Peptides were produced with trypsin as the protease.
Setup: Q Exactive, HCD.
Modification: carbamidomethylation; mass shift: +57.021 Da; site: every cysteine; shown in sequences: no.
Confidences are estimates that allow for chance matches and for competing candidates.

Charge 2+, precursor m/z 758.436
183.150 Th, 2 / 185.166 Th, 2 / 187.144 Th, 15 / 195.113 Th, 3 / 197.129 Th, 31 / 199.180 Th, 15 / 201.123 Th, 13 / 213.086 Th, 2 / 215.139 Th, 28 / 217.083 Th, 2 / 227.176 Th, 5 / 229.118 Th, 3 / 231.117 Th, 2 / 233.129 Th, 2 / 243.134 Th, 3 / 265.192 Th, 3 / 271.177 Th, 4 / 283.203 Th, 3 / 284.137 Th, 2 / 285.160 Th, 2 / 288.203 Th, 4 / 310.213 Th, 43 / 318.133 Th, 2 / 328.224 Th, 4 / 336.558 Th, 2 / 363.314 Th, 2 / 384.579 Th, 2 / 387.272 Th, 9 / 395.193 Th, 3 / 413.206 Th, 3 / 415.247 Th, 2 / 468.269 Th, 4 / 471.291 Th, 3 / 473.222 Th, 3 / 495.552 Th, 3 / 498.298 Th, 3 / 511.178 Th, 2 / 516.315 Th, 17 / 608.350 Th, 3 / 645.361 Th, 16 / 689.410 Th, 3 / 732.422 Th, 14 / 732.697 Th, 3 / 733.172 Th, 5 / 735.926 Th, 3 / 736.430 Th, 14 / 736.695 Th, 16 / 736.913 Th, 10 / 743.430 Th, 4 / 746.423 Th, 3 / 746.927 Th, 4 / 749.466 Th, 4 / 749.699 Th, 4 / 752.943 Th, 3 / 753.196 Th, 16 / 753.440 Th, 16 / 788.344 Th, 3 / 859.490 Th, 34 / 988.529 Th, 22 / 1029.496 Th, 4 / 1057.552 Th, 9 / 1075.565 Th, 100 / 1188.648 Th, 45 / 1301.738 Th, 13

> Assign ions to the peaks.
187.14 (a2), 197.13 (b2-H2O), 199.18 (int. LL-CO), 201.12 (int. LS), 215.14 (b2), 217.08 (int. SE), 227.18 (int. LL), 229.12 (int. EV), 243.13 (int. LE), 271.18 (y2-NH3), 288.20 (y2), 310.21 (b3-H2O), 318.13 (int. SET), 328.22 (b3), 387.27 (y3), 473.22 (int. ETLE), 516.32 (y4), 645.36 (y5), 859.49 (y7), 988.53 (y8), 1057.55 (y9-H2O), 1075.57 (y9), 1188.65 (y10), 1301.74 (y11)

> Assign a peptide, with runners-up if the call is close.
LTLLSETLEEVLR
Est. probability: 99%
Also possible: none close